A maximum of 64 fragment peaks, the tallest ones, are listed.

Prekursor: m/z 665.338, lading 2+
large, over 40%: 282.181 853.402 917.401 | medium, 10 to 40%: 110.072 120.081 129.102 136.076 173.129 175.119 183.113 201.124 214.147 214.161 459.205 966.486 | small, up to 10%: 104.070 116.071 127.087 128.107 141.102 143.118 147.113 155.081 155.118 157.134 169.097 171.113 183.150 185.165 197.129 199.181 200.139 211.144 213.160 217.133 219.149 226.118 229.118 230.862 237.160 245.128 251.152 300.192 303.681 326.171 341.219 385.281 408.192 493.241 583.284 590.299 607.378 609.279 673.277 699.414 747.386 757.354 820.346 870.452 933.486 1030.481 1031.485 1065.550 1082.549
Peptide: VTVIPFYM[+15.9949]GMR
Estimated probability: 65%
Also possible: VTVIPFYMGM[+15.9949]R [35%]
Neutral mass: 1328.661 Da
Fragment annotation for the leading candidate: y7-CH4SO 853.402 | b3-H2O 282.181 | y7 917.401 | immonium F 120.081 | b2-H2O 183.113 | b2 201.124 | a2 173.129 | y1 175.119 | y8-CH4SO 966.486 | immonium Y 136.076 | y7++ 459.205 | internal-VI-CO 185.165 | b3 300.192 | y9-CH4SO 1065.550 | internal-PF-CO 217.133 | y5 673.277 | y6 820.346 | internal-IP 211.144 | internal-PF 245.128 | internal-IP-CO 183.150 | y8 13C 1031.485 | y8 1030.481 | internal-VI 213.160 | y5-CH4SO 609.279 | internal-PFY 408.192

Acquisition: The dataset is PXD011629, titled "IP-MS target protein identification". For digestion, trypsin was used. The experiment used HCD for fragmentation.